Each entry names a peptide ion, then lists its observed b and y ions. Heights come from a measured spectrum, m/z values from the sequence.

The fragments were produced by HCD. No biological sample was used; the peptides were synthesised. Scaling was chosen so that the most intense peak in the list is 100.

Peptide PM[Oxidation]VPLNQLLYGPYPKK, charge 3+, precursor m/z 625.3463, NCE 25
-----
<mz>147.1128</mz><i>16</i> [y1]
<mz>344.1638</mz><i>42</i> [b3]
<mz>372.2605</mz><i>14</i> [y3]
<mz>426.7343</mz><i>15</i> [y7(2+)]
<mz>554.3007</mz><i>16</i> [b5]
<mz>632.3766</mz><i>15</i> [y5]
<mz>668.3436</mz><i>12</i> [b6]
<mz>689.3981</mz><i>69</i> [y6]
<mz>765.9376</mz><i>34</i> [y13(2+)]
<mz>796.4022</mz><i>85</i> [b7]
<mz>815.4718</mz><i>35</i> [y14(2+)]
<mz>852.4614</mz><i>100</i> [y7]
<mz>888.9895</mz><i>17</i> [y15(2+)]
<mz>909.4863</mz><i>35</i> [b8]
<mz>965.5455</mz><i>64</i> [y8]
<mz>1022.5703</mz><i>28</i> [b9]
<mz>1078.6295</mz><i>13</i> [y9]
-----

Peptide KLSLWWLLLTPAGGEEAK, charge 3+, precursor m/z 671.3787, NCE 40
-----
<mz>147.1128</mz><i>44</i> [y1]
<mz>218.1499</mz><i>24</i> [y2]
<mz>242.1863</mz><i>9</i> [b2]
<mz>329.2183</mz><i>9</i> [b3]
<mz>347.1925</mz><i>11</i> [y3]
<mz>379.6876</mz><i>41</i> [y8(2+)]
<mz>407.7342</mz><i>7</i> [b6(2+)]
<mz>430.2114</mz><i>5</i> [y9(2+)]
<mz>442.3024</mz><i>8</i> [b4]
<mz>476.2351</mz><i>8</i> [y4]
<mz>533.2566</mz><i>11</i> [y5]
<mz>590.2780</mz><i>41</i> [y6]
<mz>628.3817</mz><i>17</i> [b5]
<mz>661.3151</mz><i>45</i> [y7]
<mz>758.3679</mz><i>100</i> [y8]
<mz>814.4610</mz><i>29</i> [b6]
<mz>859.4156</mz><i>17</i> [y9]
<mz>927.5451</mz><i>31</i> [b7]
<mz>972.4996</mz><i>6</i> [y10]
<mz>1040.6292</mz><i>20</i> [b8]
-----

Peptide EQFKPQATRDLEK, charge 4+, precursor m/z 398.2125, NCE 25
-----
<mz>147.1128</mz><i>7</i> [y1]
<mz>258.1085</mz><i>1</i> [b2]
<mz>276.1554</mz><i>1</i> [y2]
<mz>278.1556</mz><i>1</i> [y7(3+)]
<mz>353.1927</mz><i>32</i> [y9(3+)]
<mz>381.2112</mz><i>2</i> [y6(2+)]
<mz>389.2395</mz><i>3</i> [y3]
<mz>395.8911</mz><i>27</i> [y10(3+)]
<mz>416.7298</mz><i>12</i> [y7(2+)]
<mz>438.8982</mz><i>1</i> [b11(3+)]
<mz>444.9138</mz><i>29</i> [y11(3+)]
<mz>465.7376</mz><i>1</i> [b8(2+)]
<mz>480.7591</mz><i>8</i> [y8(2+)]
<mz>487.6001</mz><i>2</i> [y12(3+)]
<mz>504.2664</mz><i>1</i> [y4]
<mz>529.2855</mz><i>100</i> [y9(2+)]
<mz>593.3329</mz><i>3</i> [y10(2+)]
<mz>657.8437</mz><i>1</i> [b11(2+)]
<mz>761.4152</mz><i>1</i> [y6]
<mz>832.4523</mz><i>3</i> [y7]
<mz>930.4680</mz><i>1</i> [b8]
<mz>960.5109</mz><i>1</i> [y8]
-----

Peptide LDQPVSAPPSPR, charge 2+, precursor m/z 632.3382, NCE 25
-----
<mz>175.1190</mz><i>1</i> [y1]
<mz>229.1183</mz><i>11</i> [b2]
<mz>272.1717</mz><i>5</i> [y2]
<mz>312.6768</mz><i>1</i> [y6(2+)]
<mz>356.1928</mz><i>1</i> [y7(2+)]
<mz>357.1768</mz><i>43</i> [b3]
<mz>359.2037</mz><i>1</i> [y3]
<mz>405.7271</mz><i>1</i> [y8(2+)]
<mz>454.2534</mz><i>42</i> [y9(2+)]
<mz>456.2565</mz><i>4</i> [y4]
<mz>518.2827</mz><i>16</i> [y10(2+)]
<mz>553.2980</mz><i>99</i> [b5]
<mz>553.3093</mz><i>99</i> [y5]
<mz>575.7962</mz><i>1</i> [y11(2+)]
<mz>624.3464</mz><i>19</i> [y6]
<mz>640.3301</mz><i>4</i> [b6]
<mz>711.3672</mz><i>52</i> [b7]
<mz>711.3784</mz><i>52</i> [y7]
<mz>808.4199</mz><i>1</i> [b8]
<mz>810.4468</mz><i>9</i> [y8]
<mz>905.4727</mz><i>1</i> [b9]
<mz>907.4996</mz><i>100</i> [y9]
<mz>992.5048</mz><i>1</i> [b10]
<mz>1035.5582</mz><i>2</i> [y10]
<mz>1150.5851</mz><i>1</i> [y11]
-----

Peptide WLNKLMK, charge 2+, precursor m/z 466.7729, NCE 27
-----
<mz>147.1128</mz><i>46</i> [y1]
<mz>278.1533</mz><i>18</i> [y2]
<mz>300.1707</mz><i>18</i> [b2]
<mz>373.7333</mz><i>3</i> [y6(2+)]
<mz>391.2374</mz><i>12</i> [y3]
<mz>414.2136</mz><i>4</i> [b3]
<mz>519.3323</mz><i>7</i> [y4]
<mz>542.3085</mz><i>5</i> [b4]
<mz>633.3752</mz><i>100</i> [y5]
<mz>655.3926</mz><i>12</i> [b5]
<mz>746.4593</mz><i>68</i> [y6]
<mz>786.4331</mz><i>18</i> [b6]
-----

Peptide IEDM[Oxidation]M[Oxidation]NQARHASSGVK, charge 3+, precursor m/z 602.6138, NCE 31
-----
<mz>147.1128</mz><i>7</i> [y1]
<mz>243.1339</mz><i>34</i> [b2]
<mz>303.2027</mz><i>1</i> [y3]
<mz>358.1609</mz><i>5</i> [b3]
<mz>421.2356</mz><i>2</i> [y8(2+)]
<mz>456.7541</mz><i>6</i> [y9(2+)]
<mz>477.2667</mz><i>4</i> [y5]
<mz>505.1963</mz><i>1</i> [b4]
<mz>548.3038</mz><i>2</i> [y6]
<mz>577.8049</mz><i>6</i> [y11(2+)]
<mz>651.3226</mz><i>10</i> [y12(2+)]
<mz>685.3628</mz><i>4</i> [y7]
<mz>724.8403</mz><i>17</i> [y13(2+)]
<mz>780.8301</mz><i>5</i> [b14(2+)]
<mz>782.3538</mz><i>100</i> [y14(2+)]
<mz>830.3643</mz><i>3</i> [b15(2+)]
<mz>846.8751</mz><i>70</i> [y15(2+)]
-----

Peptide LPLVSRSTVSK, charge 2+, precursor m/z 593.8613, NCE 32
-----
<mz>147.1128</mz><i>18</i> [y1]
<mz>211.1441</mz><i>20</i> [b2]
<mz>234.1448</mz><i>19</i> [y2]
<mz>324.2282</mz><i>6</i> [b3]
<mz>333.2133</mz><i>2</i> [y3]
<mz>423.2966</mz><i>2</i> [b4]
<mz>427.7584</mz><i>1</i> [b8(2+)]
<mz>432.2509</mz><i>2</i> [y8(2+)]
<mz>434.2609</mz><i>1</i> [y4]
<mz>477.2926</mz><i>1</i> [b9(2+)]
<mz>488.7929</mz><i>9</i> [y9(2+)]
<mz>520.8086</mz><i>1</i> [b10(2+)]
<mz>521.2930</mz><i>2</i> [y5]
<mz>537.3193</mz><i>100</i> [y10(2+)]
<mz>677.3940</mz><i>1</i> [y6]
<mz>764.4261</mz><i>16</i> [y7]
<mz>854.5094</mz><i>2</i> [b8]
<mz>863.4945</mz><i>19</i> [y8]
<mz>953.5778</mz><i>9</i> [b9]
<mz>976.5786</mz><i>25</i> [y9]
<mz>1040.6099</mz><i>6</i> [b10]
<mz>1073.6313</mz><i>10</i> [y10]
-----

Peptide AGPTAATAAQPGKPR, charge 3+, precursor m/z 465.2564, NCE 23
-----
<mz>129.0659</mz><i>9</i> [b2]
<mz>226.1186</mz><i>11</i> [b3]
<mz>277.6741</mz><i>21</i> [y5(2+)]
<mz>327.1663</mz><i>7</i> [b4]
<mz>377.2219</mz><i>5</i> [y7(2+)]
<mz>398.2034</mz><i>17</i> [b5]
<mz>412.7405</mz><i>12</i> [y8(2+)]
<mz>463.2643</mz><i>46</i> [y9(2+)]
<mz>498.7829</mz><i>100</i> [y10(2+)]
<mz>534.3015</mz><i>67</i> [y11(2+)]
<mz>554.3409</mz><i>41</i> [y5]
<mz>584.8253</mz><i>51</i> [y12(2+)]
<mz>633.3517</mz><i>33</i> [y13(2+)]
<mz>661.8624</mz><i>14</i> [y14(2+)]
-----

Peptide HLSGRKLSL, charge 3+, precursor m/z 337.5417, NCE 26
-----
<mz>110.0706</mz><i>100</i> [imm. H]
<mz>132.1019</mz><i>51</i> [y1]
<mz>219.1339</mz><i>20</i> [y2]
<mz>251.1503</mz><i>49</i> [b2]
<mz>340.2036</mz><i>20</i> [b6(2+)]
<mz>380.7374</mz><i>28</i> [y7(2+)]
<mz>396.7456</mz><i>25</i> [b7(2+)]
<mz>437.2794</mz><i>38</i> [y8(2+)]
<mz>440.2616</mz><i>51</i> [b8(2+)]
<mz>673.4355</mz><i>5</i> [y6]
<mz>679.3998</mz><i>4</i> [b6]
<mz>760.4676</mz><i>24</i> [y7]
-----

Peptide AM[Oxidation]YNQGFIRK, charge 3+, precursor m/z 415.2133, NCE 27
-----
<mz>147.1128</mz><i>65</i> [y1]
<mz>219.0798</mz><i>17</i> [b2]
<mz>303.2139</mz><i>9</i> [y2]
<mz>310.6976</mz><i>7</i> [y5(2+)]
<mz>374.7269</mz><i>13</i> [y6(2+)]
<mz>416.2980</mz><i>12</i> [y3]
<mz>431.7483</mz><i>20</i> [y7(2+)]
<mz>513.2800</mz><i>100</i> [y8(2+)]
<mz>563.3664</mz><i>21</i> [y4]
<mz>586.7977</mz><i>39</i> [y9(2+)]
<mz>620.3879</mz><i>37</i> [y5]
<mz>748.4464</mz><i>25</i> [y6]
<mz>862.4894</mz><i>13</i> [y7]
-----

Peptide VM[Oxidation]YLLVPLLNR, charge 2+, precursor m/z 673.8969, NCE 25
-----
<mz>175.1190</mz><i>1</i> [y1]
<mz>247.1111</mz><i>51</i> [b2]
<mz>289.1619</mz><i>4</i> [y2]
<mz>410.1744</mz><i>34</i> [b3]
<mz>523.2585</mz><i>31</i> [b4]
<mz>550.8450</mz><i>1</i> [y9(2+)]
<mz>612.3828</mz><i>100</i> [y5]
<mz>624.3627</mz><i>4</i> [y10(2+)]
<mz>636.3425</mz><i>36</i> [b5]
<mz>711.4512</mz><i>52</i> [y6]
<mz>735.4109</mz><i>30</i> [b6]
<mz>824.5353</mz><i>60</i> [y7]
<mz>937.6193</mz><i>28</i> [y8]
<mz>1100.6826</mz><i>77</i> [y9]
<mz>1247.7180</mz><i>1</i> [y10]
-----

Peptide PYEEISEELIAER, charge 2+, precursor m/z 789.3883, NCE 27
-----
<mz>175.1190</mz><i>8</i> [y1]
<mz>261.1234</mz><i>40</i> [b2]
<mz>304.1616</mz><i>5</i> [y2]
<mz>375.1987</mz><i>21</i> [y3]
<mz>390.1660</mz><i>31</i> [b3]
<mz>488.2827</mz><i>12</i> [y4]
<mz>519.2086</mz><i>53</i> [b4]
<mz>632.2926</mz><i>22</i> [b5]
<mz>659.3303</mz><i>1</i> [y11(2+)]
<mz>719.3246</mz><i>5</i> [b6]
<mz>730.4094</mz><i>17</i> [y6]
<mz>848.3672</mz><i>1</i> [b7]
<mz>859.4520</mz><i>22</i> [y7]
<mz>946.4840</mz><i>100</i> [y8]
<mz>977.4099</mz><i>6</i> [b8]
<mz>1059.5681</mz><i>42</i> [y9]
<mz>1090.4939</mz><i>6</i> [b9]
<mz>1188.6107</mz><i>35</i> [y10]
<mz>1203.5780</mz><i>3</i> [b10]
<mz>1274.6151</mz><i>1</i> [b11]
<mz>1317.6532</mz><i>65</i> [y11]
<mz>1480.7166</mz><i>17</i> [y12]
-----